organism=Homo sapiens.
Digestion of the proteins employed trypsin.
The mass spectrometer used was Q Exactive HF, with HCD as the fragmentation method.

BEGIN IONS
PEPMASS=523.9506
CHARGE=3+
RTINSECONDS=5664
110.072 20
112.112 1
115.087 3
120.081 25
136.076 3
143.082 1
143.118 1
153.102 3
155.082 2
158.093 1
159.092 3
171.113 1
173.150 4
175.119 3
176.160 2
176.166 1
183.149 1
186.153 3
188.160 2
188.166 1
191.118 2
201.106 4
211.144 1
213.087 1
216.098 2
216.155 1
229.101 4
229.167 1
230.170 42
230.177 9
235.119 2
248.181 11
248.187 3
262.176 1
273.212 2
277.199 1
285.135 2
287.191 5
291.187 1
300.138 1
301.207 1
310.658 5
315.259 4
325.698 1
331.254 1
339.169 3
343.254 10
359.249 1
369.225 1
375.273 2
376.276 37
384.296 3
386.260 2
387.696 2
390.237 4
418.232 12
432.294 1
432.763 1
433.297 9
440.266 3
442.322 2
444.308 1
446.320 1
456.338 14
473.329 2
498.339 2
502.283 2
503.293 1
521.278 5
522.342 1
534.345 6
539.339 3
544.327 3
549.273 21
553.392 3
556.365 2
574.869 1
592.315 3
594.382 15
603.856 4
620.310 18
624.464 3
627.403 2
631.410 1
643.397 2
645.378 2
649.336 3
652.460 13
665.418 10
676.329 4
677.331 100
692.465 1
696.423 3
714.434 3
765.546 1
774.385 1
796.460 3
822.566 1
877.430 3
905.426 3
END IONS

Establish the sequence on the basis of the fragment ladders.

Taking the precursor at m/z 523.9506 with its charge of 3+, we get a neutral mass of 1568.830 Da.

y series, read from the C-terminus, beginning at water plus a proton (19.018):
y1 376.276: +357.258 = K(+229.16)
y3 594.382: +218.106 = a gap (could be A + F, in either order)
y4 665.418: +71.036 = A
y5 796.460: +131.042 = M
The last y ion falls 773.38 short of MH+, which corresponds to a gap (residues unknown)

The b-ion series, read from the N-terminus, with a start of 1.007 (one proton):
b1 287.191: +286.184 = G with the terminal +229.16
b2 418.232: +131.041 = M
b3 549.273: +131.041 = M
b4 620.310: +71.037 = A
b5 677.331: +57.021 = G
b6 774.385: +97.054 = P
b7 905.426: +131.041 = M

Reading, N- to C-terminus: [TMT6plex]-GMMAGPMA[218.106]K[TMT6plex] (unresolved stretches are given as masses).

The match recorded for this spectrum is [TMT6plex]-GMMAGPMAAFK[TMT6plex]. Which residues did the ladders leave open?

218.106 Da is AF, whose residues add up to 218.106.
Its calculated mass is 1568.828 Da, and the precursor gives 1568.830.

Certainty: 99%
Fragment assignments: 115.087 -> internal AA-CO, 120.081 -> imm(F), 143.082 -> internal AA, 155.082 -> internal GP, 201.106 -> internal PM-CO, 229.101 -> internal PM, 230.170 -> cleaved tag, 262.176 -> y2++, 287.191 -> b1+, 300.138 -> internal PMA, 359.249 -> y1-NH3+, 376.276 -> y1+, 390.237 -> a2+, 418.232 -> b2+, 521.278 -> a3+, 549.273 -> b3+, 592.315 -> a4+, 594.382 -> y3+, 620.310 -> b4+, 649.336 -> a5+, 665.418 -> y4+, 677.331 -> b5+, 774.385 -> b6+, 796.460 -> y5+, 877.430 -> a7+, 905.426 -> b7+